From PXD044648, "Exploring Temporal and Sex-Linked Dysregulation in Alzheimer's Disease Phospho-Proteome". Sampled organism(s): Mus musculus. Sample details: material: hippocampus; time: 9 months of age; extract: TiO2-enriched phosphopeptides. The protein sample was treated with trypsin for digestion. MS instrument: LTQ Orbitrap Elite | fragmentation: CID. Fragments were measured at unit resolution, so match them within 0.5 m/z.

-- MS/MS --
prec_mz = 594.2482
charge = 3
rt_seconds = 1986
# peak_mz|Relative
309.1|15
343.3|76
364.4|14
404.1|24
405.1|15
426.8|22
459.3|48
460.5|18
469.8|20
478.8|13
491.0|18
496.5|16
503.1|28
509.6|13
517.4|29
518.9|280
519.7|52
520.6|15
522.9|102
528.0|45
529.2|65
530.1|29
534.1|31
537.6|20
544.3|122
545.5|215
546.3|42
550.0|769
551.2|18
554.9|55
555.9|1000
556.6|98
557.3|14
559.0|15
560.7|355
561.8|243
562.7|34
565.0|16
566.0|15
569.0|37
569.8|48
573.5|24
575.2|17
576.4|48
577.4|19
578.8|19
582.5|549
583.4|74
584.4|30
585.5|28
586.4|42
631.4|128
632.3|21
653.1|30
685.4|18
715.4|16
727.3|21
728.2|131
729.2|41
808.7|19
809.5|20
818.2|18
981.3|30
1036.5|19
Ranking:
* QS(ph)HSPQPSS(ph)PEPSKK [tentative, 60%]
* QSHS(ph)PQPSS(ph)PEPSKK [doubtful, 30%]
The site of the modification is ambiguous.
Observed mass: 1779.723 Da
Labelled peaks, assuming the first: 459.3 [y4], 343.3 [y6++], 426.8 [y7++], 518.9 [y9++], 631.4 [y11++], 534.1 [y10-H3PO4++], 503.1 [b4-NH3], 727.3 [b6-H2O], 728.2 [b6-NH3], 582.5 [y11-H3PO4++ or y10++], 460.5 [y4 iso1], 729.2 [b6-NH3 iso1]